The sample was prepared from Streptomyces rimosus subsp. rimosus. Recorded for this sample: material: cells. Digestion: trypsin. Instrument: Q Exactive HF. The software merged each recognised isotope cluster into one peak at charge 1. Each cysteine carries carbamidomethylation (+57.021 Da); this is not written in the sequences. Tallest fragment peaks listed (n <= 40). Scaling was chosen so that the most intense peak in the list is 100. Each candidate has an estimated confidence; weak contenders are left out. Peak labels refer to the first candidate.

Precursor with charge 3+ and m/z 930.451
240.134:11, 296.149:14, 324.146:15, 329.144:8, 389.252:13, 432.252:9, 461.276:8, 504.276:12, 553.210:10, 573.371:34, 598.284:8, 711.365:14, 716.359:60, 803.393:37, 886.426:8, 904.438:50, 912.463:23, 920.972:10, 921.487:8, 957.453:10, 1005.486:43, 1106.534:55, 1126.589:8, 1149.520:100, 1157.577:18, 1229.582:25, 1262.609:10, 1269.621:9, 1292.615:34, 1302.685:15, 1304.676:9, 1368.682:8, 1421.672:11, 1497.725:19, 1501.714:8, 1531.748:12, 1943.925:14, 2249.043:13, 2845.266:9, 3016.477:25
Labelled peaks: [(389.252, "y(3)"), (504.276, "y(4)"), (716.359, "y(6)"), (803.393, "y(7)"), (904.438, "y(8)"), (1005.486, "y(9)"), (1106.534, "y(10)"), (1292.615, "y(11)"), (1421.672, "y(12)"), (1943.925, "y(17)"), (2249.043, "y(20)"), (1269.621, "b(12)"), (1368.682, "b(13)"), (1497.725, "b(14)"), (886.426, "y(8)-H2O"), (1229.582, "y(22)-H2O(2+)"), (329.144, "int(AEQ)")]
Likeliest peptide: IAEQVAAYHGTQVEWTTTSPDDLTR (near certain)
PTMs: none
Calculated mass: 2788.3304 Da
Cleavages seen: 12 of 24
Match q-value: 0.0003
Protein: D-glycero-alpha-D-manno-heptose 1-phosphate guanylyltransferase (hddC2, A0ABY3ZGF4)
Protein positions: 666-690
Taxon: Streptomyces rimosus
Neutral mass: 2788.331 Da